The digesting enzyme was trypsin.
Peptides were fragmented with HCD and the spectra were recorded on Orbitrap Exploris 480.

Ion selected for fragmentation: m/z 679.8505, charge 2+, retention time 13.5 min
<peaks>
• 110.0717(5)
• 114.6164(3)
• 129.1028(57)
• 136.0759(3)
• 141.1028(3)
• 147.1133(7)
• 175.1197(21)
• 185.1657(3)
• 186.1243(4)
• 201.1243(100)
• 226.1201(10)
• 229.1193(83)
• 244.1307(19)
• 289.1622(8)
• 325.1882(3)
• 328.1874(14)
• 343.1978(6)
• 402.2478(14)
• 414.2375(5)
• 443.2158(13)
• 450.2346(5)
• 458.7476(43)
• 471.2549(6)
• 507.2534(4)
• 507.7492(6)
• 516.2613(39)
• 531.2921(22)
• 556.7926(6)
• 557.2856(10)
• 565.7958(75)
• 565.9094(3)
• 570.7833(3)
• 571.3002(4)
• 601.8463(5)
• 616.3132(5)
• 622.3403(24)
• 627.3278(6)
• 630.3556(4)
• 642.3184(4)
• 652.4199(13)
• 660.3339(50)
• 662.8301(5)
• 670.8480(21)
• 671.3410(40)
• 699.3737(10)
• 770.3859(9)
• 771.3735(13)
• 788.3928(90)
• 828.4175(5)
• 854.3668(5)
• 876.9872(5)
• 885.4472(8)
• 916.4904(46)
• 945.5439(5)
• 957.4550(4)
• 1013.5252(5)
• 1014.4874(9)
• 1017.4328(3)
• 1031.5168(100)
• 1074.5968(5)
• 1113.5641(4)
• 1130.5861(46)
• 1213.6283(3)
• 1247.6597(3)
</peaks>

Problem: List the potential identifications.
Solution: DIVDKQEELNR (almost certain)

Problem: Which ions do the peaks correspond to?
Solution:
- 175.12: y1
- 201.12: a2
- 229.12: b2
- 244.13: int. DK
- 289.16: y2
- 328.19: b3
- 343.20: int. VDK
- 402.25: y3
- 443.22: b4
- 450.23: y7-17^2
- 458.75: y7^2
- 471.25: int. VDKQ
- 507.25: y8-18^2
- 507.75: y8-17^2
- 516.26: y8^2
- 531.29: y4
- 556.79: y9-18^2
- 557.29: y9-17^2
- 565.80: y9^2
- 622.34: y10^2
- 642.32: y5-18
- 660.33: y5
- 670.85: precursor-18^2
- 671.34: precursor-17^2
- 699.37: b6
- 770.39: y6-18
- 771.37: y6-17
- 788.39: y6
- 828.42: b7
- 916.49: y7
- 957.46: b8
- 1014.49: y8-17
- 1031.52: y8
- 1113.56: y9-17
- 1130.59: y9

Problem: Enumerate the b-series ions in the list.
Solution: b2, b3, b4, b6, b7 and b8.